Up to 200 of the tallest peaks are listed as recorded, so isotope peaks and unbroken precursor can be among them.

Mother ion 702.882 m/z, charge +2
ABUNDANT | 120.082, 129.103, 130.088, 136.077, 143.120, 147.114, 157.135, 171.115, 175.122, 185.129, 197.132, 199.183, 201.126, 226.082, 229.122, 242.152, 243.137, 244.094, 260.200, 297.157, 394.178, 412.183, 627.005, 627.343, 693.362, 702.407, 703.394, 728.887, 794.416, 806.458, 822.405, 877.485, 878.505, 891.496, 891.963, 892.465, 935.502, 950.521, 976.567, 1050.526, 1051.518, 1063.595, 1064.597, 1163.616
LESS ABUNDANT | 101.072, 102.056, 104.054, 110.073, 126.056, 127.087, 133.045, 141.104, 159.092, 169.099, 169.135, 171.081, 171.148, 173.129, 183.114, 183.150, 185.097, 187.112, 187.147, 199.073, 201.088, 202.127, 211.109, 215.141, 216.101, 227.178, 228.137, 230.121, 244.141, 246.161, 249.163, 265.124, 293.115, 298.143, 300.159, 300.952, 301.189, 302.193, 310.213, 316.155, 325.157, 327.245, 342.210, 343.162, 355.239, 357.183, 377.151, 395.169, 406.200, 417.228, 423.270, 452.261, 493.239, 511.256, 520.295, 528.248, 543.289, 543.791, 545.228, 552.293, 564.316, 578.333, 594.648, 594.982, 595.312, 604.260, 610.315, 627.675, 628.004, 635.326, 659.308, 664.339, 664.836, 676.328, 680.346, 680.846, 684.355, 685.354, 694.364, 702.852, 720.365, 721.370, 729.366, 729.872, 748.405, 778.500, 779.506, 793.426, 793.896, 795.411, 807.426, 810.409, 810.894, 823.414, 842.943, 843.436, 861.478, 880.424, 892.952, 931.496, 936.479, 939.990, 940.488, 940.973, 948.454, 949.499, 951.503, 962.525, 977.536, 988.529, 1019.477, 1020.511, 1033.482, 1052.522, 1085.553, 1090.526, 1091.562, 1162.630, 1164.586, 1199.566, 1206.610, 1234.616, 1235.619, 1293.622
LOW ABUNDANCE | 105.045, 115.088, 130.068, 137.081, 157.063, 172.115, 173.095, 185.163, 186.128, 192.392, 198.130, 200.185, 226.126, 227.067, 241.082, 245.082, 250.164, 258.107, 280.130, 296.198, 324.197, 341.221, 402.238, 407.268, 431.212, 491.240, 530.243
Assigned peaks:
m/z 242.152: b3+
m/z 171.115: b2+
m/z 1050.526: y9+
m/z 143.120: a2+
m/z 147.114: y1+
m/z 129.103: y1-H2O+
m/z 120.082: immonium F
m/z 693.362: y6+
m/z 935.502: y8+
m/z 822.405: y7+
m/z 1163.616: y10+
m/z 260.200: y2+
m/z 130.088: y1-NH3+
m/z 578.333: y5+
m/z 102.056: immonium E
m/z 300.159: int. ALD
m/z 823.414: y7+ M+1
m/z 694.364: y6+ M+1
m/z 355.239: b4+
m/z 327.245: a4+
m/z 1033.482: y9-NH3+
m/z 452.261: b5-H2O+
m/z 676.328: y6-NH3+
m/z 407.268: y3+
What it could be:
1) GLALDLEDGNFLK: 99%
Molecular formula: C63H101N15O21 | Monoisotopic mass: 1403.7296 Da | Explained intensity: 22% | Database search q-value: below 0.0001 | Protein's organism: Homo sapiens | Precursor neutral mass: 1403.749 Da | Stretches of unproven order: G1-L2, G9-N10
Further peaks fit a co-eluting peptide: LSDETLIDIMTR, 2+, precursor 703.87. Ions: y1+ 175.122, b2+ 201.126, b3+ 316.155, y4+ 520.295, y5+ 635.326, y6+ 748.405, y10+ 1206.610

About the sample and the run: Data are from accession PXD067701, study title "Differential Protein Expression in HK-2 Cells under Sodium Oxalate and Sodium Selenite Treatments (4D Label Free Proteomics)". Taxon: Homo sapiens. Conditions of this sample: strain: HK-2; material: cells. Digestion enzyme: trypsin. Data were collected with HCD fragmentation on Q Exactive.